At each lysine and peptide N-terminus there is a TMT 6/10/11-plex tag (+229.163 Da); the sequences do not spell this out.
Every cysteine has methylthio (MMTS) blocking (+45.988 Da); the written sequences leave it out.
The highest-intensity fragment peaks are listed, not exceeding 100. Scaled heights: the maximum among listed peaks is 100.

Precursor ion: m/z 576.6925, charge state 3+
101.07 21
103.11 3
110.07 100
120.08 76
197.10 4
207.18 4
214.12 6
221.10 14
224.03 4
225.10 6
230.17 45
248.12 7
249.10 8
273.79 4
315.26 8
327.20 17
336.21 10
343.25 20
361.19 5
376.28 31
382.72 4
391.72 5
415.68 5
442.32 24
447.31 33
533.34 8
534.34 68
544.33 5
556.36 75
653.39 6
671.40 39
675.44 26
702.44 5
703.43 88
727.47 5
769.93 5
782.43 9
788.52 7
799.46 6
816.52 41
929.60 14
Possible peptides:
- IVNFLLQHSAK | high
Formula: C75[13C]8H136N18[15N]2O19
Theoretical neutral mass: 1727.0500 Da
Explained intensity: 91%
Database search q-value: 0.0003
Organism: Oryctolagus cuniculus
Precursor neutral mass: 1727.056 Da
Residues whose order the peaks leave open: none
Assignments: y1 376.28, y2 447.31, y3 534.34, y4 671.40, y4++ 336.21, y5 799.46, b1 343.25, b2 442.32, b3 556.36, b4 703.43, b5 816.52, b6 929.60, y4-H2O 653.39, y4-H2O++ 327.20, y5-NH3 782.43, y5-NH3++ 391.72, a1 315.26, a4 675.44, a5 788.52, int HS-CO 197.10, int VN 214.12, int HS 225.10, int VNF 361.19, immonium Q 101.07, immonium H 110.07, immonium F 120.08, cleaved tag 230.17

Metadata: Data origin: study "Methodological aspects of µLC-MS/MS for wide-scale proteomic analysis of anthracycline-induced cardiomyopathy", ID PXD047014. The sample comes from Oryctolagus cuniculus. Sample details: strain: New Zealand White; material: left ventricular myocardium; tmt channels: daunorubicin-treated and saline control, 3 animals each. Cleavage enzyme: trypsin. Acquisition details: instrument Q Exactive, fragmentation HCD.